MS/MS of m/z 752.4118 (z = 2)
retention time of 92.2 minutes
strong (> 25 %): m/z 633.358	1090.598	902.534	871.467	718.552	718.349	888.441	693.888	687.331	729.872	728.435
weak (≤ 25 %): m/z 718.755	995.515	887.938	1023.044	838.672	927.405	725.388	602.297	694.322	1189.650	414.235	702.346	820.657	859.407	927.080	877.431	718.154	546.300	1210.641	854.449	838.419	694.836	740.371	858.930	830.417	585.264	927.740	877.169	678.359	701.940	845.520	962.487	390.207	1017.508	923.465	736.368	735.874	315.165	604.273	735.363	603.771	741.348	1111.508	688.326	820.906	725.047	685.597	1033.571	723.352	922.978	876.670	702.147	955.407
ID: SNLVGMGVLPLQ[+0.9840]FK (95%)
Modified residues: deamidation on Q12
Molecular formula: C69H114N16O19S
Monoisotopic mass: 1502.8167 Da
Explained intensity: 34%
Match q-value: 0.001
Observed mass: 1502.809 Da
Annotated peaks: 633.358 y5, 1090.598 y10, 902.534 y8, 871.467 b9, 602.297 b6, 1189.650 y11, 414.235 b4, 1210.641 b12, 854.449 b9-NH3, 740.371 b8-H2O, 585.264 b6-NH3, 845.520 y7, 315.165 b3, 741.348 b8-NH3, 1033.571 y9

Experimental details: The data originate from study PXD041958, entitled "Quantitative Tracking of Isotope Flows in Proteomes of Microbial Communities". Sample conditions: organism: acid mine drainage microbial community; material: biofilm; time: time point 0; setting: laboratory bioreactor, 40 °C, aerobic. The proteins underwent trypsin digestion. Acquisition details: instrument LTQ Orbitrap Velos, fragmentation CID.